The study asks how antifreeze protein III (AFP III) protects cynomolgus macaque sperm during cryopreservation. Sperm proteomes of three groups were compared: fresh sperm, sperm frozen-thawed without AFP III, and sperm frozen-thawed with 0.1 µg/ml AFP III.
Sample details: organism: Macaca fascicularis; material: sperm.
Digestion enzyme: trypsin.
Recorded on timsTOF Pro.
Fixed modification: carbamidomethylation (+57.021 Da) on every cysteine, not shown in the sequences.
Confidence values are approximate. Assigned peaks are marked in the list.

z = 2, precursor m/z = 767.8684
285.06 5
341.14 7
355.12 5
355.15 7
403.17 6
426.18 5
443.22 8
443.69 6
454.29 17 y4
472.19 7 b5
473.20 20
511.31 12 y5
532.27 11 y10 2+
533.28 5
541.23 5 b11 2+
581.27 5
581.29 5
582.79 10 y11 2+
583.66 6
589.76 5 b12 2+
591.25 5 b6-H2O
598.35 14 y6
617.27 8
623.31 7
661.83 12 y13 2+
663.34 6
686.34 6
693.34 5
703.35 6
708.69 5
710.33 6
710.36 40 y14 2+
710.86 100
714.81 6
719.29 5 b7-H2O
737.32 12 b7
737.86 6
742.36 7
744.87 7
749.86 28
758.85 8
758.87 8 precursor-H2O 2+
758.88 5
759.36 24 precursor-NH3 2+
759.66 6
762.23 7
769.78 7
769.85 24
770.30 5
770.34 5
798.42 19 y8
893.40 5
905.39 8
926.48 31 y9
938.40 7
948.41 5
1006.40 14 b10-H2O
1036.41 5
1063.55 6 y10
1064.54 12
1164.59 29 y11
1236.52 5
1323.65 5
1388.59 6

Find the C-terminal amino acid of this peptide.
That is lysine (K).

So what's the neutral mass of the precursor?
1533.722 Da, from (m/z − 1.00728) × 2.

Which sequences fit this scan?
DPSATHQEASGPPLK - confident, 99%

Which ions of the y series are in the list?
y4, y5, y6, y8, y9, y10, y11, y13 and y14.